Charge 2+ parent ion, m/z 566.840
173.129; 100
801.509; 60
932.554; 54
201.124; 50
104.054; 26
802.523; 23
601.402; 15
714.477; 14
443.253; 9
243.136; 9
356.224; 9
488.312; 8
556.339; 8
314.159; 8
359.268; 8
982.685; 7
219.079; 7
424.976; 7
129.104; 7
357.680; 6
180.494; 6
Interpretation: SLMSIIELVK 99%
Monoisotopic mass: 1131.6573 Da
Explained intensity: 85%
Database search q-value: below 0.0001
Peaks accounted for:
imm M 104.054
y1-18 129.104
a2 173.129
b2 201.124
internal MS 219.079
internal IE 243.136
b3-18 314.159
y3 359.268
internal SIIE 443.253
y4 488.312
y5 601.402
y6 714.477
y7 801.509
y8 932.554

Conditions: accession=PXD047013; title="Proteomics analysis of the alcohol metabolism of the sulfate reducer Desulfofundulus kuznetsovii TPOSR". Source species: Desulfofundulus sp. TPOSR. Sample details: strain: TPOSR (DSM 110707); genome: GCF_011393055.1; material: cells; treatment: lactate (20 mM) as electron donor; time: mid-exponential phase. Enzyme used for proteolysis: trypsin. For these measurements the instrument was Orbitrap Exploris 480 and fragmentation was done by HCD.